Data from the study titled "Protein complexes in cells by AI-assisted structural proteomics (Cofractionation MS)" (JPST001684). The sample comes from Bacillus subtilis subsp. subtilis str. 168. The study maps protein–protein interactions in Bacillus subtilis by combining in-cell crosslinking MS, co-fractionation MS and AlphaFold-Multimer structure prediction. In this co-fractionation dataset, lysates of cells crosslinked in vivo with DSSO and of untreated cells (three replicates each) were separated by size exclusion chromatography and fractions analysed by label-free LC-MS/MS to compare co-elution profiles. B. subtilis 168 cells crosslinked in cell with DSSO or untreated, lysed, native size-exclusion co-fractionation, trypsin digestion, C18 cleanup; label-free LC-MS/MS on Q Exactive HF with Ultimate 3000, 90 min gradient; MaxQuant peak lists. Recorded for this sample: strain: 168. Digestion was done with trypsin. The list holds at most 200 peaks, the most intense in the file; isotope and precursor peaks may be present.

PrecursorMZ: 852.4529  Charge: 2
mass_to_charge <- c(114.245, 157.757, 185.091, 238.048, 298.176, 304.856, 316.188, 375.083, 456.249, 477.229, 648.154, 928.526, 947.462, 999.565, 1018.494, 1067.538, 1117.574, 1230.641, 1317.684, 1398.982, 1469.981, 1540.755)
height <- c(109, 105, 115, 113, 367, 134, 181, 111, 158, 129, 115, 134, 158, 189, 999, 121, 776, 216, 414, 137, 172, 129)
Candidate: TTLASIVANEMGVELR, probability 90%
Modified residues: none | Molecular formula: C72H126N20O25S | Mass error: -0.7 ppm | Share of listed intensity explained: 67% | Bonds covered: 6 of 15 | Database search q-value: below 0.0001 | Species: Bacillus subtilis | Order not shown by the fragments: T1-L3, N9-R16
Identified fragments: 1018.49 y9, 1117.57 y10, 1317.68 y12, 298.18 b3-H2O, 1230.64 y11, 316.19 b3, 947.46 y8, 456.25 b5-H2O, 185.09 b2-H2O